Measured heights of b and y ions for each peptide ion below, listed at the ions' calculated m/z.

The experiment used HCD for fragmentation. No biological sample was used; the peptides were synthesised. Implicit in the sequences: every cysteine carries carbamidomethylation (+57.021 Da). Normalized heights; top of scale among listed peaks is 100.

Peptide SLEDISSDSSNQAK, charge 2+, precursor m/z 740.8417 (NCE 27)
147.113, 3 (y1); 201.123, 33 (b2); 218.150, 4 (y2); 330.166, 13 (b3); 346.208, 2 (y3); 445.193, 43 (b4); 460.251, 3 (y4); 518.749, 2 (y10++)
547.283, 5 (y5); 558.277, 13 (b5); 634.315, 12 (y6); 640.784, 5 (y12++); 645.309, 5 (b6); 732.341, 5 (b7); 749.342, 13 (y7); 836.374, 31 (y8)
847.368, 1 (b8); 923.406, 100 (y9); 1036.491, 15 (y10); 1151.517, 22 (y11); 1263.534, 3 (b12); 1280.560, 15 (y12)

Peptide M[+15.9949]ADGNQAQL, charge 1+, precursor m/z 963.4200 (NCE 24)
219.080, 4 (b2); 260.160, 6 (y2); 331.198, 4 (y3); 459.256, 15 (y4); 505.171, 20 (b5); 573.299, 7 (y5); 630.321, 10 (y6); 633.230, 68 (b6)
704.267, 100 (b7); 745.348, 25 (y7); 832.325, 89 (b8)

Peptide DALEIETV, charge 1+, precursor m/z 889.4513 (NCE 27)
118.086, 1 (y1); 187.071, 10 (b2); 219.134, 12 (y2); 300.155, 40 (b3); 348.177, 2 (y3); 429.198, 100 (b4); 461.261, 4 (y4); 542.282, 29 (b5)
590.303, 3 (y5); 671.325, 11 (b6); 772.372, 6 (b7)

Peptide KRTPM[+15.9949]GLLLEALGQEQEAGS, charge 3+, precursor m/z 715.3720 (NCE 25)
106.050, 24 (y1); 163.071, 36 (y2); 234.108, 16 (y3); 363.151, 7 (y4); 400.726, 11 (b7++); 457.268, 23 (b8++); 491.210, 5 (y5); 513.810, 20 (b9++)
578.331, 25 (b10++); 613.850, 41 (b11++); 670.392, 71 (b12++); 687.361, 9 (b6); 698.903, 17 (b13++); 762.932, 51 (b14++); 800.445, 4 (b7); 805.332, 11 (y8)
827.453, 52 (b15++); 891.483, 60 (b16++); 913.529, 3 (b8); 956.004, 100 (b17++); 989.453, 3 (y10); 991.522, 77 (b18++); 1020.033, 24 (b19++); 1118.496, 3 (y11)

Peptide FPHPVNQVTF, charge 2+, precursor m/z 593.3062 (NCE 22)
166.086, 32 (y1); 267.134, 100 (y2); 366.202, 3 (y3); 382.187, 6 (b3); 410.709, 29 (b7++); 460.243, 32 (b8++); 494.261, 1 (y4); 510.767, 82 (b9++)
578.309, 5 (b5); 608.304, 2 (y5); 692.352, 4 (b6); 804.425, 3 (y7); 820.410, 32 (b7); 919.478, 100 (b8); 1020.526, 25 (b9)

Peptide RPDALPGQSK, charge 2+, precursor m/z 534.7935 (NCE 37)
147.113, 23 (y1); 234.145, 48 (y2); 254.161, 13 (b2); 325.685, 3 (b6++); 354.195, 2 (b7++); 362.203, 3 (y3); 369.188, 33 (b3); 419.225, 7 (y4)
440.225, 34 (b4); 456.743, 2 (y9++); 461.741, 1 (b9++); 516.278, 42 (y5); 553.309, 100 (b5); 629.362, 2 (y6); 650.362, 2 (b6); 700.399, 5 (y7)
707.383, 40 (b7); 815.426, 2 (y8); 835.442, 30 (b8); 912.479, 3 (y9); 922.474, 10 (b9)

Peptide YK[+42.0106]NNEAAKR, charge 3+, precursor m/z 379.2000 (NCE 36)
175.119, 100 (y1); 303.214, 24 (y2); 334.176, 38 (b2); 374.251, 48 (y3); 445.288, 66 (y4); 448.219, 9 (b3); 574.331, 26 (y5); 688.374, 11 (y6)
802.417, 23 (y7)

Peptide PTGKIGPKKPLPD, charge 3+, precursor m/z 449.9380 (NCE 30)
199.108, 8 (b2); 231.098, 100 (y2); 256.129, 1 (b3); 344.182, 1 (y3); 384.224, 6 (b4); 390.242, 1 (b8++); 397.742, 4 (y7++); 426.253, 4 (y8++)
441.234, 3 (y4); 454.290, 7 (b9++); 482.795, 4 (y9++); 497.308, 4 (b5); 502.816, 3 (b10++); 546.842, 3 (y10++); 554.330, 2 (b6); 559.358, 37 (b11++)
569.329, 2 (y5); 575.353, 27 (y11++); 625.877, 75 (y12++); 697.424, 1 (y6); 779.477, 2 (b8); 794.477, 5 (y7); 851.499, 11 (y8); 907.572, 4 (b9)
964.583, 3 (y9)

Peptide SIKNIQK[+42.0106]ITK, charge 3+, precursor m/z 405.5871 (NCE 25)
147.113, 7 (y1); 201.123, 9 (b2); 248.160, 15 (y2); 266.179, 1 (y4++); 329.218, 2 (b3); 330.208, 1 (y5++); 342.706, 1 (b6++); 361.245, 10 (y3)
386.750, 2 (y6++); 427.758, 4 (b7++); 443.261, 12 (b4); 507.819, 100 (y8++); 531.350, 34 (y4); 556.345, 8 (b5); 564.361, 9 (y9++); 659.409, 8 (y5)
684.404, 2 (b6); 772.493, 3 (y6); 854.509, 1 (b7); 886.536, 8 (y7)